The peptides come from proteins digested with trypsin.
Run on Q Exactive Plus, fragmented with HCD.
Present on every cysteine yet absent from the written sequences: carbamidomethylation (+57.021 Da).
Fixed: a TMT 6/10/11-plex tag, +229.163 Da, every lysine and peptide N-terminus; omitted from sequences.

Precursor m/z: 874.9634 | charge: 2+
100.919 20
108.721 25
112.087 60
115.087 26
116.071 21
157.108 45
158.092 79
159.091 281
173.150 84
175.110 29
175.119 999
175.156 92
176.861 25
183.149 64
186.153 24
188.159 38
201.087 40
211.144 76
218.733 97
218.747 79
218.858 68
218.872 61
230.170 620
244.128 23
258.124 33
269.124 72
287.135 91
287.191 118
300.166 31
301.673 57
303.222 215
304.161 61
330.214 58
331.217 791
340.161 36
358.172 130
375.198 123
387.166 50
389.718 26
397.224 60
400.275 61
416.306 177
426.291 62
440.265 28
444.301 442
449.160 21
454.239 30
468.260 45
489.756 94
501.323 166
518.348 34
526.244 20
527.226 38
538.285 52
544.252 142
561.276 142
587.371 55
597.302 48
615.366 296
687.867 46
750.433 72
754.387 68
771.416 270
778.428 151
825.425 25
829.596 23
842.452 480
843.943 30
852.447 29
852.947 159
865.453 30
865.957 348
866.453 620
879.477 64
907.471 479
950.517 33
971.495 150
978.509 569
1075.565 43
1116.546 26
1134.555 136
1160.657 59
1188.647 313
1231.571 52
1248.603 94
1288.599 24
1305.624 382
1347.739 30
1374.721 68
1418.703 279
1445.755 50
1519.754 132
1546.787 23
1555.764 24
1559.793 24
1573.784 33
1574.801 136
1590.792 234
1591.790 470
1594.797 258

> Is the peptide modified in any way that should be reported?
No, nothing to report.

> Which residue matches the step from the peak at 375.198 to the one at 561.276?
A difference of 186.078 is observed; it matches tryptophan (W), residue mass 186.079.

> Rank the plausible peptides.
TIGNYEAPIWAER
Reliability: 99%
Other candidates: -

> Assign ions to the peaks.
{"y1": 175.119, "y2": 304.161, "y3": 375.198, "y4": 561.276, "y6": 771.416, "y7": 842.452, "y8": 971.495, "y9": 1134.555, "y10": 1248.603, "y11": 1305.624, "y12": 1418.703, "b1": 331.217, "b2": 444.301, "b3": 501.323, "b4": 615.366, "b5": 778.428, "b6": 907.471, "b7": 978.509, "b8": 1075.565, "b9": 1188.647, "b10": 1374.721, "b11": 1445.755, "b12": 1574.801, "y1-H2O": 157.108, "y1-NH3": 158.092, "y2-NH3": 287.135, "y3-NH3": 358.172, "y4-NH3": 544.252, "y6-NH3": 754.387, "y7-NH3": 825.425, "y9-H2O": 1116.546, "y10-NH3": 1231.571, "y11-NH3": 1288.599, "b2-H2O": 426.291, "a1": 303.222, "a2": 416.306, "a4": 587.371, "a5": 750.433, "a6": 879.477, "a7": 950.517, "a9": 1160.657, "p-H2O 2+": 865.957, "p-NH3 2+": 866.453, "int(PI-CO)": 183.149, "int(EA)": 201.087, "int(PI)": 211.144, "int(WA)": 258.124, "int(WAE)": 387.166, "int(PIW)": 397.224, "int(APIW)": 468.260, "int(PIWAE)": 597.302, "immonium R-NH3": 112.087, "immonium W": 159.091, "intact tag": 230.170}

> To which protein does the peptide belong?
Sugar ABC transporter substrate-binding protein (E8L03_11650, A0ABX6NKW4), residues 73 to 85 (not unique: other genes encoding it, 1).

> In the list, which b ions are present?
b1, b2, b3, b4, b5, b6, b7, b8, b9, b10, b11 and b12.

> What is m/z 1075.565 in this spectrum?
m/z 1075.565 is assigned as b8, that is, the first 8 residues (TIGNYEAP), charge 1+.

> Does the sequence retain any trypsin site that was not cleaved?
Missed sites: 0.